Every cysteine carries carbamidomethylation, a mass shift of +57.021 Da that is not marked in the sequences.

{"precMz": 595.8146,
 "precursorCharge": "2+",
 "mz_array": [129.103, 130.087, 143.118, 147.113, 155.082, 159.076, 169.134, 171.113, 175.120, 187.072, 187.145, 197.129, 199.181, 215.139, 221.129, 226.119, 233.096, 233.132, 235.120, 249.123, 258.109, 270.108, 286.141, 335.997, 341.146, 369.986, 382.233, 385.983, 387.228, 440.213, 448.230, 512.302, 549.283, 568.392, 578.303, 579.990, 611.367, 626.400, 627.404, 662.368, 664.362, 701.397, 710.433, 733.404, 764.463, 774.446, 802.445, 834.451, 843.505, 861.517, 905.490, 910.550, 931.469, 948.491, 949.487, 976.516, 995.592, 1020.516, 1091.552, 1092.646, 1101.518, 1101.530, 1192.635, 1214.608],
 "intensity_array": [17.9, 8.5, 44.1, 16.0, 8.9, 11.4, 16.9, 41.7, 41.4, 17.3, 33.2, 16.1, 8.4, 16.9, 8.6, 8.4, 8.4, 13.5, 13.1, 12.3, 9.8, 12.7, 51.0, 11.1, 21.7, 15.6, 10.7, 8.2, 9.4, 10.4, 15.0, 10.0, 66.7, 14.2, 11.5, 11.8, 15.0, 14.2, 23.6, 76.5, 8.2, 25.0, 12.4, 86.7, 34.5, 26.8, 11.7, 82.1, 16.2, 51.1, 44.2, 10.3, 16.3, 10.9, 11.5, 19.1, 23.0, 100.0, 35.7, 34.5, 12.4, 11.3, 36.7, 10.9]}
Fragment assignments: 143.118 [a_2], 159.076 [AD-CO internal], 171.113 [b_2], 175.120 [y_1], 187.072 [AD internal], 187.145 [IT-CO internal], 197.129 [IT-H2O internal], 215.139 [IT internal], 258.109 [ADA internal], 286.141 [b_3], 440.213 [b_5-H2O], 448.230 [y_3], 549.283 [y_4], 662.368 [y_5], 733.404 [y_6], 834.451 [y_7], 905.490 [y_8], 1020.516 [y_9], 1091.552 [y_10]
Candidates, best first:
* VADATAITLCR [very strong]
Modified residues: only the fixed ones; Intensity explained: 53%; Neutral mass: 1189.615 Da

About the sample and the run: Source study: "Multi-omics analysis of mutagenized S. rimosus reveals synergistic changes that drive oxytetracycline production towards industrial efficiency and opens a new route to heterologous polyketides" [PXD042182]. The sample originates from Streptomyces rimosus subsp. rimosus. Sample details: material: cells. Proteins were digested with trypsin. For these measurements the instrument was Q Exactive HF. Fragment peaks have been charge-reduced to 1+ wherever their charge could be determined.